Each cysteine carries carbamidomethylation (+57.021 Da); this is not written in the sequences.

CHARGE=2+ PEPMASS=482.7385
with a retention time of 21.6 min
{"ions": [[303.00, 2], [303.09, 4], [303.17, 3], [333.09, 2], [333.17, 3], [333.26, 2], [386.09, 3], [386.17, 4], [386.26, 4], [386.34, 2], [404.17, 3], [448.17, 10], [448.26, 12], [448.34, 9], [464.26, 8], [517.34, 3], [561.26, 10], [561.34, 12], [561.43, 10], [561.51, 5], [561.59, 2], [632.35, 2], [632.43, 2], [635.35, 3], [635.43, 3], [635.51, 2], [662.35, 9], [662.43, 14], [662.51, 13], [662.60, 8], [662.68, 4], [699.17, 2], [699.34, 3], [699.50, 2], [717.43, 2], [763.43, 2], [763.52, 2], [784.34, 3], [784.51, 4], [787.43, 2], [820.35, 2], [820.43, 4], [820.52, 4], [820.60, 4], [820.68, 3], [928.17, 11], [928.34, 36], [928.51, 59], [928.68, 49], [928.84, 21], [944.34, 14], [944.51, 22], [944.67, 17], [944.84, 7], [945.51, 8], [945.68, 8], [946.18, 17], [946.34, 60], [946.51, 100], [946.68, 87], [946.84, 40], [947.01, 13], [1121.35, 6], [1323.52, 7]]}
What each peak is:
  662.43 y6
  561.34 y5
  448.26 y4
  820.52 y8
  386.17 b5-H2O
  303.09 b4
  517.34 b6
  404.17 b5
  333.17 y3
  763.43 y7
  632.43 b7
Sequence: GSGTTLDSAR, 90%
Modifications: none
Monoisotopic mass: 963.4621 Da
Precursor mass error: +0.3 ppm
Explained intensity: 8%
Bond coverage: 6 of 9
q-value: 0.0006
Protein: L-lactate dehydrogenase (ldh, P62054)
Protein positions: 146-155
Measured neutral mass: 963.462 Da
Termini: one end was not made by the enzyme
Stretches of unproven order: G1-S2, S8-R10

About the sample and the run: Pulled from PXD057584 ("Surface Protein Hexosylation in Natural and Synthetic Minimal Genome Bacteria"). Species in the dataset: Mycoplasmoides genitalium G37 and Mycoplasma mycoides subsp. capri str. GM12. Sample details: strain: JCVI-Syn3A; material: membrane-enriched cell fraction; genotype: synthetic minimal genome; medium: SP4 medium with 3 mg/mL maltose; time: stationary phase; extract: trypsin/Lys-C digest, C18 cleanup. Cleavage enzyme: trypsin. Spectra were acquired on LTQ Orbitrap Velos Pro. MS2 resolution: low (0.5 m/z tolerance).